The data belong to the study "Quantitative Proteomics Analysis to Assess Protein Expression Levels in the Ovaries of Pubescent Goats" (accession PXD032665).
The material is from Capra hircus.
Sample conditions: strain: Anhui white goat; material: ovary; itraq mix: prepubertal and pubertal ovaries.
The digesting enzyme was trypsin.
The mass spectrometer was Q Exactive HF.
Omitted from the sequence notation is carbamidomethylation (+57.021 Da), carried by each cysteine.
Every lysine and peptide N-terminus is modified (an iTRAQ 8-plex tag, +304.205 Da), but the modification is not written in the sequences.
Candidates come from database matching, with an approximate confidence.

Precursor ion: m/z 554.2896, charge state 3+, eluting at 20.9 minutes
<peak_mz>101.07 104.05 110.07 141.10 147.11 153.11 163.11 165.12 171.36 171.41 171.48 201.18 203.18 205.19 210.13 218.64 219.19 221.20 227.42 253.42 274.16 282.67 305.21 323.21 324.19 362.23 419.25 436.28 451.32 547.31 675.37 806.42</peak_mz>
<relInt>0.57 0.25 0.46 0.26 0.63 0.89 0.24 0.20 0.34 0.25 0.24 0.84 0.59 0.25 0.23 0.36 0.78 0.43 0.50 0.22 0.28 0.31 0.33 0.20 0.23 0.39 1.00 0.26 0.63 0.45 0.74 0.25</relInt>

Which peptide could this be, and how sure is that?
  NQQMM[Oxidation]EQK (90%)
  NQQM[Oxidation]MEQK (10%)
The peaks do not settle the modification site.

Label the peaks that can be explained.
  451.32 y1
  419.25 b1
  547.31 b2
  675.37 b3
  806.42 b4
  101.07 imm Q
  104.05 imm M
  305.21 whole tag

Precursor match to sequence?
The deviation from the calculated m/z of 554.2917 is -3.9 ppm.